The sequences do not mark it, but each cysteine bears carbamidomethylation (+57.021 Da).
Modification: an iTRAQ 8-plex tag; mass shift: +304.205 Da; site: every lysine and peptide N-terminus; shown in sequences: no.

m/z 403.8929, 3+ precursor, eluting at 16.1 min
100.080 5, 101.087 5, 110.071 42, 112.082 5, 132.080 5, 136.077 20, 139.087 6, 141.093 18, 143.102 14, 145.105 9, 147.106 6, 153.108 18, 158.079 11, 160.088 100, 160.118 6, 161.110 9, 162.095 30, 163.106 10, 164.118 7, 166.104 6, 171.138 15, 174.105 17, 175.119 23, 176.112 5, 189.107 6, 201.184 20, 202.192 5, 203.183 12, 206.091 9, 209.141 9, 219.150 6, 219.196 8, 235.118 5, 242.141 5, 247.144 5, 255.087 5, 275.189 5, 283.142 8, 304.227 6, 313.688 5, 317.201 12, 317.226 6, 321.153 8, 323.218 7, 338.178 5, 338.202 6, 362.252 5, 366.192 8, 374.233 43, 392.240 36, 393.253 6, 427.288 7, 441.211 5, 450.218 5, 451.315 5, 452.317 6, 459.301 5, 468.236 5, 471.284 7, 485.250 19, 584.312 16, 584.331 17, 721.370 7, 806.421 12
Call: SPHVFYR (near certain)
Mods: only the fixed ones
Monoisotopic mass: 1208.6609 Da
Share of listed intensity explained: 21%
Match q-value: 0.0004
Species: Mus musculus
Fragment ions:
* 175.119 = y1
* 338.178 = y2
* 485.250 = y3
* 584.312 = y4
* 721.370 = y5
* 392.240 = b1
* 321.153 = y2-NH3
* 471.284 = b2-H2O
* 110.071 = immonium H

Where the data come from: The material is from Mus musculus. The proteins were cleaved with trypsin. Spectra from TripleTOF 5600.